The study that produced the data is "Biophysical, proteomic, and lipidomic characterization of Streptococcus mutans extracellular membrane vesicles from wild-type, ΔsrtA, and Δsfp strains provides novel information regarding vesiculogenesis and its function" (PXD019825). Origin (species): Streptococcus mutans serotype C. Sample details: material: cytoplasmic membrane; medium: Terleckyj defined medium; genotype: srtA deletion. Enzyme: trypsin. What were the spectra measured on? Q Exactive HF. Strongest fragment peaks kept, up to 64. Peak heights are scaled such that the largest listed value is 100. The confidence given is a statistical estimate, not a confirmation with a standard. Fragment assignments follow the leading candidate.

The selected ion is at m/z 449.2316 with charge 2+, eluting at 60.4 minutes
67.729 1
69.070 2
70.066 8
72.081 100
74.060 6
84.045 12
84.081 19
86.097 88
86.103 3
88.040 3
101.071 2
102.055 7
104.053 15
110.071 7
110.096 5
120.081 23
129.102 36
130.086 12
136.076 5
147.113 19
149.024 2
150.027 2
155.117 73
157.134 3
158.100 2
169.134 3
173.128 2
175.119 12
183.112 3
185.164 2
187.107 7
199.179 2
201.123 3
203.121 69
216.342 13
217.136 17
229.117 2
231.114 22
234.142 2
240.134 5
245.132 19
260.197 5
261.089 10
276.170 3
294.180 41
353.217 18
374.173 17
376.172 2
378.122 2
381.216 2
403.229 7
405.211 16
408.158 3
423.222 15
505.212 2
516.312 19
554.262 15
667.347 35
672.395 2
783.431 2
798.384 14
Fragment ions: {"y1": 147.113, "y2": 294.180, "y3": 423.222, "y4": 554.262, "y5": 667.347, "y6": 798.384, "b2": 231.114, "y1-H2O": 129.102, "y1-NH3": 130.086, "y2-H2O": 276.170, "y3-H2O": 405.211, "a2": 203.121, "int(ML-CO)": 217.136, "int(ML)": 245.132, "int(ME)": 261.089, "int(LME)": 374.173, "int(MLM)": 376.172, "int(MEF)": 408.158, "int(MLME)": 505.212, "V immonium": 72.081, "E-H2O immonium": 84.045, "K-NH3 immonium": 84.081, "L/I immonium": 86.097, "E immonium": 102.055, "M immonium": 104.053, "F immonium": 120.081}
Possible sequences:
#1 VMLMEFK - 99%
Mods: none
Elemental formula: C41H68N8O10S2
Intensity explained: 73%
Cleavages seen: 6 of 6
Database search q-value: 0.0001
Protein match: Trk system potassium uptake protein TrkA (trkA, A0AAX1K2F9)
Organism: Streptococcus mutans
Observed mass: 896.449 Da
Residues the ladder does not order: none